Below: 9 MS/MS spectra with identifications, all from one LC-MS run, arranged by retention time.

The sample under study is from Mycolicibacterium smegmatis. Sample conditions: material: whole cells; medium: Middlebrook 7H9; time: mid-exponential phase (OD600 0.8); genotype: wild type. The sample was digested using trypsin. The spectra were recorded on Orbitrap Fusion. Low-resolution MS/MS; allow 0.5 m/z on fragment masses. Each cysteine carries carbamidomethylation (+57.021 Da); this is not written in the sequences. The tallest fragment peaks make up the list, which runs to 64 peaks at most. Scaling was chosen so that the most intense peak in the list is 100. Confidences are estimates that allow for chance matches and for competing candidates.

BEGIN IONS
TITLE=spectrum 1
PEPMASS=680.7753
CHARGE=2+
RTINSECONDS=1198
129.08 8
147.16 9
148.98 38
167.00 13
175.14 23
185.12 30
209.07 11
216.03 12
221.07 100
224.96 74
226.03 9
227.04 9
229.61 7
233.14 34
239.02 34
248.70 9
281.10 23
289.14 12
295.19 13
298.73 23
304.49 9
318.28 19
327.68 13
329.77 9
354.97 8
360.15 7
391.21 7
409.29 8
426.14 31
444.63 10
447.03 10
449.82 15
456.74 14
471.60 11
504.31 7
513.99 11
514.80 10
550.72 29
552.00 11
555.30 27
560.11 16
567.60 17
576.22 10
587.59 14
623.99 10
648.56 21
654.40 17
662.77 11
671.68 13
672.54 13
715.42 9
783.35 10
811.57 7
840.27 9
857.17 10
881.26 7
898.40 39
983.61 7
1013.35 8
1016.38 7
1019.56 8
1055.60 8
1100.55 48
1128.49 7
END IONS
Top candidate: EMSDDEVEHNR [99%]
Explained peaks:
175.14: y1
233.14: a2
289.14: y2
327.68: y5^2
409.29: y3-NH3
426.14: y3
449.82: y7^2
550.72: y9^2
555.30: y4
560.11: b5-H2O
654.40: y5
671.68: precursor-H2O^2
783.35: y6
881.26: y7-NH3
898.40: y7
1013.35: y8
1100.55: y9

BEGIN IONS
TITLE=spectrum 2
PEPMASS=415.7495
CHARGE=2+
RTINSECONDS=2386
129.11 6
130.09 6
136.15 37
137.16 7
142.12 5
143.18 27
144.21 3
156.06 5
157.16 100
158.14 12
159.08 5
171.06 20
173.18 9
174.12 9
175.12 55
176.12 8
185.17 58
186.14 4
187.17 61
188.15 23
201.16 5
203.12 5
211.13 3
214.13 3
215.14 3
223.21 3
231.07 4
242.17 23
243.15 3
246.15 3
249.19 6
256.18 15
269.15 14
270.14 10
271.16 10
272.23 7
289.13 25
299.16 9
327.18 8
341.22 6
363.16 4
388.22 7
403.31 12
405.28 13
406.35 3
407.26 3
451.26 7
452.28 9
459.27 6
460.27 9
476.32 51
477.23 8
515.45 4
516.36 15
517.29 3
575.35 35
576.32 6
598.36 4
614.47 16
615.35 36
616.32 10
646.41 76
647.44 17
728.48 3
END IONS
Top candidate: ALAVAVMR [99%]
Explained peaks:
157.16: a2 or y1-H2O
175.12: y1
185.17: b2
256.18: b3
289.13: y2-NH3
388.22: y3-NH3
405.28: y3
406.35: y3 isotope
459.27: y4-NH3
476.32: y4
477.23: y4 isotope
575.35: y5
576.32: y5 isotope
646.41: y6
647.44: y6 isotope

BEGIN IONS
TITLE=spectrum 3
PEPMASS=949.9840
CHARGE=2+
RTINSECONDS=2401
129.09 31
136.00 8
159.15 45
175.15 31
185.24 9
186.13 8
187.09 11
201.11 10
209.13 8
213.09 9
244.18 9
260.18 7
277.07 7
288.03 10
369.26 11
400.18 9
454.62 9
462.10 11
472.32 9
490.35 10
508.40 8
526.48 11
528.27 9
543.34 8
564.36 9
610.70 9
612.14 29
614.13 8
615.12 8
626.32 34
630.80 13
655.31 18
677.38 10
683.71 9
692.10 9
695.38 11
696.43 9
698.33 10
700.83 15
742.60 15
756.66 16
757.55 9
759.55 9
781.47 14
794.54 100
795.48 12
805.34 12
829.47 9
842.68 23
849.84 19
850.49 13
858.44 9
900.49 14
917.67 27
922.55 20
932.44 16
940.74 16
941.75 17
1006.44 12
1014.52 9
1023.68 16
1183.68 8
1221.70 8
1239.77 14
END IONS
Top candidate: VTWTGDSETKPAPGPLSR [99%]
Explained peaks:
159.15: W immonium
175.15: y1
201.11: b2
244.18: y2-H2O
369.26: b3-H2O
462.10: y9^2
472.32: y4
626.32: y6
794.54: y8
795.48: y8 isotope
858.44: b8-H2O
900.49: y17^2
922.55: y9
1023.68: y10
1221.70: y12-H2O
1239.77: y12

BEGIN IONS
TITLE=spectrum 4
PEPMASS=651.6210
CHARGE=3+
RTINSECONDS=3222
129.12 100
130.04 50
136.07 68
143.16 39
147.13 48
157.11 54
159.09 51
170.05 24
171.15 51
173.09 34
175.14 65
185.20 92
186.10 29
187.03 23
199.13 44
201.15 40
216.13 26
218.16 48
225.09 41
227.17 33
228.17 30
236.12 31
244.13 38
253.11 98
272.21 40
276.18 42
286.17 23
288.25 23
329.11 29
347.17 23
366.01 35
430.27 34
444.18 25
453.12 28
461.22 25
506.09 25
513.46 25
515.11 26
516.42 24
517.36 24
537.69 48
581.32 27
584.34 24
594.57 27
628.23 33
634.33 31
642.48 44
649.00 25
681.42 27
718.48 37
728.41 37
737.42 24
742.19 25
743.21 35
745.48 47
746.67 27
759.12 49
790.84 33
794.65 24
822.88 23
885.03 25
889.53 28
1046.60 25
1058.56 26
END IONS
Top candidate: DHLDFHPTM[+15.9949]ADYFEAK [99%]
Explained peaks:
129.12: y1-H2O
136.07: Y immonium
147.13: y1
218.16: y2
225.09: a2
253.11: b2
329.11: y3-H2O or y5^2
347.17: y3
366.01: b3
628.23: b5
649.00: b11^2
794.65: y13^2

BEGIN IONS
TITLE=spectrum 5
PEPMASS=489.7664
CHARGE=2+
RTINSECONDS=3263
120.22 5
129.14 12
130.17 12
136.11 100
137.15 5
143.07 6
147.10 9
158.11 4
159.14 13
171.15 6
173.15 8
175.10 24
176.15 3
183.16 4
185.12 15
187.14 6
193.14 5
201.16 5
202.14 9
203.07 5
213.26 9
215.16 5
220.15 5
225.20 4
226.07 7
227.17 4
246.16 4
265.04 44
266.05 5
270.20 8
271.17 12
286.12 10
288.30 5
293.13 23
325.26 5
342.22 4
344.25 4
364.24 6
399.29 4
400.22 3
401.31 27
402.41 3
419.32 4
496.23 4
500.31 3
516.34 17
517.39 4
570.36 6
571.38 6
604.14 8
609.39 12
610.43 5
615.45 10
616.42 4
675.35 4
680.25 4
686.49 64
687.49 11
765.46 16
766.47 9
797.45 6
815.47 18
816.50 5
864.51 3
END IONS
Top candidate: YEAVDILR [99%]
Explained peaks:
158.11: y1-NH3
175.10: y1
265.04: a2
270.20: y2-H2O
271.17: y2-NH3
288.30: y2
293.13: b2
364.24: b3
401.31: y3
402.41: y3 isotope
516.34: y4
517.39: y4 isotope
615.45: y5
616.42: y5 isotope
686.49: y6
687.49: y6 isotope
797.45: y7-H2O
815.47: y7
816.50: y7 isotope

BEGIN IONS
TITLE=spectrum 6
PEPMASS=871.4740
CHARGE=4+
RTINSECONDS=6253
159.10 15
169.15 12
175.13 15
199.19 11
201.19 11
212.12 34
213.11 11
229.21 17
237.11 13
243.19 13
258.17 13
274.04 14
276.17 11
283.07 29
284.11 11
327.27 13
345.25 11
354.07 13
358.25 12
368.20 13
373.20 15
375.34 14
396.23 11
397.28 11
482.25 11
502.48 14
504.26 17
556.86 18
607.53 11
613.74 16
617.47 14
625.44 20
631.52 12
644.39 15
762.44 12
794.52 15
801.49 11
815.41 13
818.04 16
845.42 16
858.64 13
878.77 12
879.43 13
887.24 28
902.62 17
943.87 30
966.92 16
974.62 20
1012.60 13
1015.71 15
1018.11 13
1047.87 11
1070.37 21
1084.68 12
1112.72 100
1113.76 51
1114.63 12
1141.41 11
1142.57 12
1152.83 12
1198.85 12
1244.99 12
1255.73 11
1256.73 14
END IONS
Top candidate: VFQEIEDIVEPNAILGSNTSTLPITGLATGVKR [99%]
Explained peaks:
175.13: y1
229.21: b2-H2O
358.25: b3-NH3
375.34: b3
504.26: b4
617.47: b5
631.52: y6
801.49: y8
858.64: y17^2
887.24: y18^2
902.62: y9
943.87: y19^2
974.62: b8
1015.71: y10
1112.72: y11
1113.76: y11 isotope
1141.41: y23^2

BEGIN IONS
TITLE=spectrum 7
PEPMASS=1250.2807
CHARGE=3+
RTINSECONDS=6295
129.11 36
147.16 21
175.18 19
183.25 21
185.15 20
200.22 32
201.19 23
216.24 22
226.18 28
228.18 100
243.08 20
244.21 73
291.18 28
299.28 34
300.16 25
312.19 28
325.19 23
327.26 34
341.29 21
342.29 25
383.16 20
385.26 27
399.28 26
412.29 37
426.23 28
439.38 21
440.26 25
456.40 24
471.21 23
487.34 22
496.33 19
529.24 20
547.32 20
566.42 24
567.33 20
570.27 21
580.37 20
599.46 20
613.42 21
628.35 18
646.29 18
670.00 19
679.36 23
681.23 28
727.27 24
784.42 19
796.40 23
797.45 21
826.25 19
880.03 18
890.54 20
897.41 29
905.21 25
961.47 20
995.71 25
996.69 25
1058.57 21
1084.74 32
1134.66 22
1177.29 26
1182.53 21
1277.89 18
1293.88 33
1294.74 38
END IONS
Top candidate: GGIVLGTGDLSEIALGWSTYGVGDQMSHYNVNGGVPK [90%]
Explained peaks:
129.11: y1-H2O
147.16: y1
200.22: a3
226.18: y2-H2O
228.18: b3
244.21: y2
299.28: a4
327.26: b4
412.29: a5
440.26: b5 or y5-NH3
580.37: b7-H2O
784.42: y8
880.03: y17^2
961.47: y18^2
1084.74: y10
1177.29: y22^2

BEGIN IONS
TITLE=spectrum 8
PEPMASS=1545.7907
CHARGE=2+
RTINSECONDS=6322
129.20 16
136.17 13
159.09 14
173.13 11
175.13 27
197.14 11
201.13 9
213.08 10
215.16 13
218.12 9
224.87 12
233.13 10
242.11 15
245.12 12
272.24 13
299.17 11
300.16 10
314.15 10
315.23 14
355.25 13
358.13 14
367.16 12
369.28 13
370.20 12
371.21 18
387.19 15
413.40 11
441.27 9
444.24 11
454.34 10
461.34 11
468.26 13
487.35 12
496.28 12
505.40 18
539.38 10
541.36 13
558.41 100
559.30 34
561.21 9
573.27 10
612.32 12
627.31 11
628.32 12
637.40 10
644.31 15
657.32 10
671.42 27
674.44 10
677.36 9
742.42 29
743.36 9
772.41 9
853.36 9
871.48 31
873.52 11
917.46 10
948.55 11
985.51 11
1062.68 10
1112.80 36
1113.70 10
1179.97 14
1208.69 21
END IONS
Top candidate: LFDELGVNVNNGLSDLYDKIEALPASQR [90%]
Explained peaks:
136.17: Y immonium
175.13: y1
233.13: a2
358.13: b3-H2O
444.24: y4-NH3
461.34: y4
487.35: b4-H2O
505.40: b4
558.41: y5
559.30: y5 isotope
657.32: b6-H2O
671.42: y6
742.42: y7
743.36: y7 isotope
871.48: y8
1112.80: y10
1113.70: y10 isotope
1208.69: y22^2

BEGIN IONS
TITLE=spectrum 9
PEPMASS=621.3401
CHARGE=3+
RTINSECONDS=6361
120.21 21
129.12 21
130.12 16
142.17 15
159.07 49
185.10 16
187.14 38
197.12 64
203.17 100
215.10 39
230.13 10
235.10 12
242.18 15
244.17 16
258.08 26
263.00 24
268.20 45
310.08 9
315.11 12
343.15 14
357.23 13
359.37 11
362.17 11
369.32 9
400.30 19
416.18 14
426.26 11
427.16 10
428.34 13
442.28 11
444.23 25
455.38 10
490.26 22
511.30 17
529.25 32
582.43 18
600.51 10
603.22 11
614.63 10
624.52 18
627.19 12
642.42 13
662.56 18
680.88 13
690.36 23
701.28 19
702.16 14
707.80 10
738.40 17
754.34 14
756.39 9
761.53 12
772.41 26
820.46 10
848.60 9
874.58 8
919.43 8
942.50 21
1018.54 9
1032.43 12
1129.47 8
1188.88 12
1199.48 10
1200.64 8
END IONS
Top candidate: ITAWGLAGEASLKDFVLA [90%]
Explained peaks:
120.21: F immonium
159.07: W immonium
185.10: y2-H2O
187.14: a2
197.12: b2-H2O
203.17: y2
215.10: b2
258.08: a3
268.20: b3-H2O
511.30: b5-H2O
529.25: b5 or b11^2
642.42: b6
707.80: b14^2